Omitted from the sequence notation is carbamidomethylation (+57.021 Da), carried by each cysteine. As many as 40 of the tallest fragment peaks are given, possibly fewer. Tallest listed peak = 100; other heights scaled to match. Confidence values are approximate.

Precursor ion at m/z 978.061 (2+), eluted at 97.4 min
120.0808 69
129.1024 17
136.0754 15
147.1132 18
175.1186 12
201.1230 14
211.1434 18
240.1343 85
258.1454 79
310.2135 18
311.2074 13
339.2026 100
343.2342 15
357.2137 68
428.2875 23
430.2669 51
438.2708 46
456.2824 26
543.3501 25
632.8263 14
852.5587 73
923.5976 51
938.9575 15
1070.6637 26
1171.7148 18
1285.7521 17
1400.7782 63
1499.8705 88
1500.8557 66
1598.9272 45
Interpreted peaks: 147.1132 is y1 +K | 343.2342 is y3 +PV | 430.2669 is y4 +S | 543.3501 is y5 +L | 852.5587 is y8 +PLV | 923.5976 is y9 +A | 1070.6637 is y10 +F | 1171.7148 is y11 +T | 1285.7521 is y12 +N | 1400.7782 is y13 +D | 1598.9272 is y15 +VV | 258.1454 is b3 +GVT | 357.2137 is b4 +V | 456.2824 is b5 +V | 240.1343 is b3-H2O | 339.2026 is b4-H2O | 438.2708 is b5-H2O | 129.1024 is a2 | 428.2875 is a5 | 201.1230 is int VT | 211.1434 is int PL | 310.2135 is int PLV | 120.0808 is immonium F
Potential peptides:
  GVTVVVDNTFAPLVLSPVK (confident)
Monoisotopic mass: 1954.1139 Da
Matched intensity: 81%
Backbone bonds with an ion: 13 of 18
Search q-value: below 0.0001
From protein: Methionine gamma-lyase (A0A3Q7HX49)
Residues: 92-110
Organism: Solanum lycopersicum
Neutral mass: 1954.107 Da
Order taken from the database: G1-T3, P12-V14, P17-V18

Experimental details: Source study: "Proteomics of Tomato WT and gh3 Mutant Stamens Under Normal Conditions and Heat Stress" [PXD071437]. This one is from Solanum lycopersicum. Conditions of this sample: strain: Micro-Tom; material: stamens from 10 mm floral buds. The proteins were cleaved with trypsin. The instrument was Q Exactive.